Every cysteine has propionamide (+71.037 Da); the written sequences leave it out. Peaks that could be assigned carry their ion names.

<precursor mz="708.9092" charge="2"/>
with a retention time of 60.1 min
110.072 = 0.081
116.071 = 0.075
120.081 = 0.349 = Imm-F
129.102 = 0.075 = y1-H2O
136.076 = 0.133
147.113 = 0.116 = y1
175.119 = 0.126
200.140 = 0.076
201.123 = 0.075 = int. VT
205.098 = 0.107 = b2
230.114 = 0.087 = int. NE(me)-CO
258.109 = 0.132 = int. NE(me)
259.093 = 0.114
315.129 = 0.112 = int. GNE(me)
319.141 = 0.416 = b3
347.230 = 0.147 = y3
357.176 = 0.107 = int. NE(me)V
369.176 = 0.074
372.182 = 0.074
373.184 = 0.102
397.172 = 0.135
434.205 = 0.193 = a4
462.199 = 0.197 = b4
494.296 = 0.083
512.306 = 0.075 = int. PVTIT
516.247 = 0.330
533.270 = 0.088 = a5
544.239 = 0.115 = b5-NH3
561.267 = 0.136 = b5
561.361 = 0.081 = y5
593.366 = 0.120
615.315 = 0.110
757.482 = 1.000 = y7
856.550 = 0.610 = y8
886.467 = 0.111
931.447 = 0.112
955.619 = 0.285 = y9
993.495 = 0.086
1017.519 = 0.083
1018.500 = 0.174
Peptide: FGNE(me)VVPVTITVK, fairly high
Mods: methylation on E4
Calculated monoisotopic mass: 1415.8024 Da
Precursor error: +1.0 ppm
Backbone bonds with an ion: 8 of 12
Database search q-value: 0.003
Organism: Bos taurus
Measured neutral mass: 1415.804 Da

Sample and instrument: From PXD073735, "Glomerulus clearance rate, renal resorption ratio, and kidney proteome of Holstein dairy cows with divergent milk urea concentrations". The sample was obtained from Bos taurus. The study asks why Holstein dairy cows with high milk urea concentrations have lower renal clearance of urea, uric acid and creatinine. It compares renal clearance and the kidney cortex and medulla proteome of 9 high-milk-urea cows with 9 low-milk-urea cows kept on the same diet. The sample: strain: German Holstein; material: kidney cortex and medulla; medium: total mixed ration, 15% crude protein. The digest was prepared with trypsin. Measured on Q Exactive HF.